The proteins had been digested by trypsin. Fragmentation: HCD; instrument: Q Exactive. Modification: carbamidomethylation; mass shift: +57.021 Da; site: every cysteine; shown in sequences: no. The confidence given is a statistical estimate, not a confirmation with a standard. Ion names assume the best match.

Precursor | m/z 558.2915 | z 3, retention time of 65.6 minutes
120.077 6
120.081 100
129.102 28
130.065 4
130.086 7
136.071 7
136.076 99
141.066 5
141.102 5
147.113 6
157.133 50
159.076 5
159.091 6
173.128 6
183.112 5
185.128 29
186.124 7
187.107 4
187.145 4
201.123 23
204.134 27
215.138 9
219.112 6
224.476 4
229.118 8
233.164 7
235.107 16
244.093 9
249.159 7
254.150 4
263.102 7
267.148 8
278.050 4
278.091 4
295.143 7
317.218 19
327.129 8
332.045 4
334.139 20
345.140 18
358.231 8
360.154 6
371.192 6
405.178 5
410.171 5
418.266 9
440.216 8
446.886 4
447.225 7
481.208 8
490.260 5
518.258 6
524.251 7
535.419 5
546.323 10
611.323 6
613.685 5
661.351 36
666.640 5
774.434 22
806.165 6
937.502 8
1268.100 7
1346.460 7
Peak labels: 147.113: y1 +K, 204.134: y2 +G, 317.218: y3 +I, 418.266: y4 +T, 546.323: y5 +Q, 661.351: y6 +D, 774.434: y7 +L, 937.502: y8 +Y, 185.128: b2 +AL, 371.192: b4 +AD, 518.258: b5 +F, 129.102: y1-18, 130.086: y1-17, 186.124: y2-18, 187.107: y2-17, 201.123: y4-17(2+), 157.133: a2, 187.145: internal TI-28, 215.138: internal TI, 219.112: internal FA, 229.118: internal LD, 235.107: internal AY, 244.093: internal DQ, 263.102: internal DF, 267.148: internal FF-28, 295.143: internal FF, 327.129: internal DQT-18, 334.139: internal ADF, 345.140: internal DQT, 410.171: internal DFF, 447.225: internal LADF, 481.208: internal ADFF, 120.081: imm F, 136.076: imm Y
What it could be: {"ALADFFAYLDQTIGK": "99%"}
Modifications: none; Formula: C79H117N17O23; Mass error: +1.1 ppm; Bond coverage: 11 of 14; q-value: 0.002; Measured neutral mass: 1671.853 Da; Residues the ladder does not order: A1-L2, A3-D4, F6-A7